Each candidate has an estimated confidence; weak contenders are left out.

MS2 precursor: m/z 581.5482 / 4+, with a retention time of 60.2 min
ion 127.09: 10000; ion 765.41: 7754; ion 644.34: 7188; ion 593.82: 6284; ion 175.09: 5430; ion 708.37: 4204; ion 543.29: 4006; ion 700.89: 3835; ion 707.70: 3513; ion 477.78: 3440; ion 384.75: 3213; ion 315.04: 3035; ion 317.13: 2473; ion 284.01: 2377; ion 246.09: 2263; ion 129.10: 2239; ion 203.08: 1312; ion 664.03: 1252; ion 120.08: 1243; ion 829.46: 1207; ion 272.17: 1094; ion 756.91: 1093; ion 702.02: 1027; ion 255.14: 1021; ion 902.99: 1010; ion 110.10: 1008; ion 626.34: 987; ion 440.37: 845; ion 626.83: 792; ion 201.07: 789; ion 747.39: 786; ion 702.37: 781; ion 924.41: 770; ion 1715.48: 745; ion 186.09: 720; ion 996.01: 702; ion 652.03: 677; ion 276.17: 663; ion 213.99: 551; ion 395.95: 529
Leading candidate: AMMNAFKEITTMADRINLPR
Probability correct: 99%
Modifications: none; Molecular formula: C99H167N29O29S3; Calculated mass: 2322.1647 Da; Precursor error: -0.4 ppm; Explained intensity: 63%; Protein: Transcription initiation factor IIB (GTF2B, Q00403); Residues: 113-132
Labelled peaks:
ion 127.09: 10000 [unassigned]; ion 765.41: 7754 [y13 2+]; ion 644.34: 7188 [y11 2+]; ion 593.82: 6284 [y10 2+]; ion 175.09: 5430 [a2]; ion 708.37: 4204 [unassigned]; ion 543.29: 4006 [y9 2+]; ion 700.89: 3835 [y12 2+]; ion 707.70: 3513 [y18 3+]; ion 477.78: 3440 [y8 2+]; ion 384.75: 3213 [y6 2+]; ion 315.04: 3035 [unassigned]; ion 317.13: 2473 [internal MNA]; ion 284.01: 2377 [unassigned]; ion 246.09: 2263 [internal MN]; ion 129.10: 2239 [unassigned]; ion 203.08: 1312 [b2]; ion 664.03: 1252 [y17 3+]; ion 120.08: 1243 [immonium F]; ion 829.46: 1207 [y14 2+]; ion 272.17: 1094 [y2]; ion 756.91: 1093 [unassigned]; ion 702.02: 1027 [unassigned]; ion 255.14: 1021 [y2-NH3]; ion 902.99: 1010 [y15 2+]; ion 110.10: 1008 [unassigned]; ion 626.34: 987 [unassigned]; ion 440.37: 845 [unassigned]; ion 626.83: 792 [unassigned]; ion 201.07: 789 [unassigned]; ion 747.39: 786 [unassigned]; ion 702.37: 781 [unassigned]; ion 924.41: 770 [unassigned]; ion 1715.48: 745 [unassigned]; ion 186.09: 720 [internal NA]; ion 996.01: 702 [unassigned]; ion 652.03: 677 [unassigned]; ion 276.17: 663 [internal FK]; ion 213.99: 551 [unassigned]; ion 395.95: 529 [unassigned]

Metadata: Biological source: Homo sapiens. Enzyme: trypsin. The fragments were produced by HCD.